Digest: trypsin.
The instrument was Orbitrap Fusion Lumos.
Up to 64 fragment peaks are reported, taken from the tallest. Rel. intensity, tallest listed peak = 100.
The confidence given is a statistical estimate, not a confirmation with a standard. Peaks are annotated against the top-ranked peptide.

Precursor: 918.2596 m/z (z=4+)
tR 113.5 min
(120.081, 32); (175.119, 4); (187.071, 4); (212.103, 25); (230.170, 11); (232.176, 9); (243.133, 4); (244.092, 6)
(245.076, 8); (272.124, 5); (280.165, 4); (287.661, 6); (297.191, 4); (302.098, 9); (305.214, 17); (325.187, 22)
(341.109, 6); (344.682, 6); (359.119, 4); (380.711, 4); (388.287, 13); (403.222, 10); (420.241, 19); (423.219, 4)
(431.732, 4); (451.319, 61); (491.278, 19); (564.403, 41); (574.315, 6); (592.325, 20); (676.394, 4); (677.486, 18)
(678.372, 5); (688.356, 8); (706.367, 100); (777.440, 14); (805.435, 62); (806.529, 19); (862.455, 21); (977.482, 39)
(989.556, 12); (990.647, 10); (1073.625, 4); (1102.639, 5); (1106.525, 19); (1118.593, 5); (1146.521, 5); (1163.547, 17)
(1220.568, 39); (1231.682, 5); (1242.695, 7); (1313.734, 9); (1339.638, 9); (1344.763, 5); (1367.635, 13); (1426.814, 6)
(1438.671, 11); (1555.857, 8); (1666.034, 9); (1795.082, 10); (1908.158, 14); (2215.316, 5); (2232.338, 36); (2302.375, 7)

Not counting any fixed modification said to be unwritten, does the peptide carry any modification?
Yes; a TMTpro tag on the N-terminus, a TMTpro tag on K19 and a TMTpro tag on K26.

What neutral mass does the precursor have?
3669.009 Da = 4 × (m/z − 1.00728).

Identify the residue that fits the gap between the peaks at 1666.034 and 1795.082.
Taking the difference yields 129.048, in agreement with glutamate (E), residue mass 129.043.

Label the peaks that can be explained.
m/z 706.367: b4
m/z 805.435: b5
m/z 451.319: y1
m/z 564.403: y2
m/z 977.482: b7
m/z 1220.568: b10
m/z 2232.338: y14
m/z 120.081: imm. F
m/z 212.103: internal-PN
m/z 325.187: internal-PNI
m/z 862.455: b6
m/z 592.325: b3
m/z 420.241: b1
m/z 491.278: b2
m/z 806.529: y4
m/z 1106.525: b8
m/z 677.486: y3
m/z 1163.547: b9
m/z 305.214: tag ion
m/z 777.440: a5
m/z 1908.158: y11
m/z 1367.635: b11
m/z 1438.671: b12
m/z 990.647: y6
m/z 1795.082: y10
m/z 1666.034: y9
m/z 1339.638: a11
m/z 302.098: internal-GDE
m/z 688.356: b4-18
m/z 245.076: internal-DE
m/z 574.315: b3-18
m/z 244.092: internal-EN
m/z 1146.521: b9-17
m/z 2215.316: y14-17
m/z 678.372: a4
m/z 272.124: internal-VGD
m/z 243.133: internal-LE
m/z 676.394: internal-ENK(+304.21)
m/z 187.071: internal-EG
m/z 359.119: internal-GDEG

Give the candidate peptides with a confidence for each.
(+304.21)-DATNVGDEGGFAPNILENK(+304.21)EALELLK(+304.21), probability 0.99

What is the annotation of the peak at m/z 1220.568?
m/z: 1220.568 | Ion: b10 | Description: the first 10 residues (DATNVGDEGG), charge 1+